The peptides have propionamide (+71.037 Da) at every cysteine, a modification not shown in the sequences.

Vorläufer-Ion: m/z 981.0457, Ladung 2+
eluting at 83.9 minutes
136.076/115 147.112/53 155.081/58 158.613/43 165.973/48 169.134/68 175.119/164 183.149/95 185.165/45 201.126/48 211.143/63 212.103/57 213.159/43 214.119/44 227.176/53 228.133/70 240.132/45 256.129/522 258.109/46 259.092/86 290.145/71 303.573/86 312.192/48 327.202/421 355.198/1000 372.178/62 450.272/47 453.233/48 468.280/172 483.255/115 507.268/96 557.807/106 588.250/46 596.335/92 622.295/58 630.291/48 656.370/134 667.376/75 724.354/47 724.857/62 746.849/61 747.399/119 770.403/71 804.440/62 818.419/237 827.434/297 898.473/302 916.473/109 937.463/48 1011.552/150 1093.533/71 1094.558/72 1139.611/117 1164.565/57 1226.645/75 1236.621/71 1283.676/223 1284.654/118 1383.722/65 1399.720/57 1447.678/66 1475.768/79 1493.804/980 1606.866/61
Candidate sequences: {"[Formyl]-INVLPLGSGAIAGNPLGVDR": "strong"}
Calculated monoisotopic mass: 1960.0742 Da; Precursor error: +1.4 ppm; Backbone bonds with an ion: 13 of 19; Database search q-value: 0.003; Protein: Argininosuccinate lyase (ASL, Q3SZJ0); Location: 194-213; Order taken from the database: I1-N2, P5-L6, G9-A10, P15-V18
Assignments: 355.20 b(3); 1493.80 y(16); 256.13 b(2); 327.20 a(3); 898.47 y(9); 827.43 y(8); 1283.68 y(14); 468.28 b(4); 175.12 y(1); 1011.55 y(10); 656.37 y(6); 747.40 y(16) 2+; 1139.61 y(12); 483.26 internal PLGSGA; 183.15 internal LP-CO; 1226.65 y(13); 290.15 y(2); 770.40 y(7); 228.13 a(2); 211.14 internal LP; 1606.87 y(17); 212.10 internal NP; 450.27 b(4)-H2O; 185.17 internal VL-CO; 214.12 internal NV; 213.16 internal VL

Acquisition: Species sampled: Bos taurus. Sample details: strain: German Holstein; material: kidney cortex and medulla; medium: total mixed ration, 15% crude protein. The protein sample was treated with trypsin for digestion. Acquisition instrument: Q Exactive HF.